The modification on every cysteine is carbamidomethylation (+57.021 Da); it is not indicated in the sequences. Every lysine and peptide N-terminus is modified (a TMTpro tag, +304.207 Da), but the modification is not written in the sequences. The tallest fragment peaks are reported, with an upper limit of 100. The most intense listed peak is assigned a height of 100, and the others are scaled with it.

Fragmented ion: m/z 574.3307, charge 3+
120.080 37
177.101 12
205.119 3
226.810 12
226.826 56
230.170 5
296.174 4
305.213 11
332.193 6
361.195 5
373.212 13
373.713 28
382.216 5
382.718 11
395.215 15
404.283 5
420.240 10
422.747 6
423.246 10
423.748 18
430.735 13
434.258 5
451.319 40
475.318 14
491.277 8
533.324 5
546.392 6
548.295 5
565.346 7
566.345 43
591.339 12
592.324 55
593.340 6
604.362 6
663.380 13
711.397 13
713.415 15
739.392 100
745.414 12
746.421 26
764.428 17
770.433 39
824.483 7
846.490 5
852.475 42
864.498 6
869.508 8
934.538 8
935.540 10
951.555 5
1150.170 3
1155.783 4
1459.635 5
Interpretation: DATFIVGFDK, near certain
Modifications: only the fixed ones | Formula: C68[13C]14H127N13[15N]4O22 | Monoisotopic mass: 1719.9693 Da | Precursor mass error: +0.6 ppm | Order not fixed by the main ion series: none
Fragment ions: [(739.392, "b4+"), (592.324, "b3+"), (566.345, "y2+"), (852.475, "b5+"), (451.319, "y1+"), (770.433, "y4+"), (120.080, "imm F"), (713.415, "y3+"), (711.397, "a4+"), (305.213, "tag ion"), (420.240, "b1+"), (491.277, "b2+"), (869.508, "y5+"), (824.483, "a5+")]

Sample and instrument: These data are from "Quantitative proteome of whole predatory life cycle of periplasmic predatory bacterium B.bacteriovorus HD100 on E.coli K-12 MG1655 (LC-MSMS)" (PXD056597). Biological source: Bdellovibrio bacteriovorus HD100. Conditions of this sample: strain: HD100 and K-12 MG1655; material: cell pellet; genotype: wild type; medium: Ca/HEPES buffer. The protease here was trypsin. MS/MS acquired on Orbitrap Fusion Lumos.